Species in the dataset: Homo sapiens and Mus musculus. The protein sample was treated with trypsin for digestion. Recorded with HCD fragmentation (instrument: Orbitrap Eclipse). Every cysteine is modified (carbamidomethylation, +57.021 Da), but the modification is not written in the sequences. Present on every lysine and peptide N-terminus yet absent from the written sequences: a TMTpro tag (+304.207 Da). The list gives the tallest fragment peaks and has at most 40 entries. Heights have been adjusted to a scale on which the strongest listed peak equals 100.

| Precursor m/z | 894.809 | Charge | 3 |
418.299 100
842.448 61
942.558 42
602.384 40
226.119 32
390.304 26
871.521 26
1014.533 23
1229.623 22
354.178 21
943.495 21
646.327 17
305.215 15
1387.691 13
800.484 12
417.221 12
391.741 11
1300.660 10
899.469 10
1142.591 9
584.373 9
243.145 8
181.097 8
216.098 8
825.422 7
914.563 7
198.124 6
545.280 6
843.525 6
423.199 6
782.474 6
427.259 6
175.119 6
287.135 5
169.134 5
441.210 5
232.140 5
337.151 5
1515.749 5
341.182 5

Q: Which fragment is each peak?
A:
* 175.119 = y1
* 232.140 = y2
* 417.221 = y4
* 545.280 = y5
* 646.327 = y6
* 842.448 = y8
* 943.495 = y9
* 1014.533 = y10
* 1142.591 = y11
* 1229.623 = y12
* 1300.660 = y13
* 1387.691 = y14
* 1515.749 = y15
* 418.299 = b1
* 602.384 = b3
* 800.484 = b5
* 871.521 = b6
* 942.558 = b7
* 825.422 = y8-NH3
* 584.373 = b3-H2O
* 782.474 = b5-H2O
* 390.304 = a1
* 843.525 = a6
* 914.563 = a7
* 198.124 = int(PQ-CO)
* 216.098 = int(QS)
* 226.119 = int(PQ)
* 287.135 = int(QSA)
* 341.182 = int(PTAA)
* 354.178 = int(PQQ)
* 441.210 = int(PQQS)
* 305.215 = intact tag

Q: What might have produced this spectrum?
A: LPSPTAAPQQSASQATPVTQGQGR
How sure: confident

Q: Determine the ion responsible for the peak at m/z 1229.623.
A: The peak at m/z 1229.623 comes from y12, that is, the last 12 residues (SQATPVTQGQGR), charge 1+.

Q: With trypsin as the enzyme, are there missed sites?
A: No missed sites.

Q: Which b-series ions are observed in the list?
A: b1, b3, b5, b6 and b7.

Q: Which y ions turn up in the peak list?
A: y1, y2, y4, y5, y6, y8, y9, y10, y11, y12, y13, y14 and y15.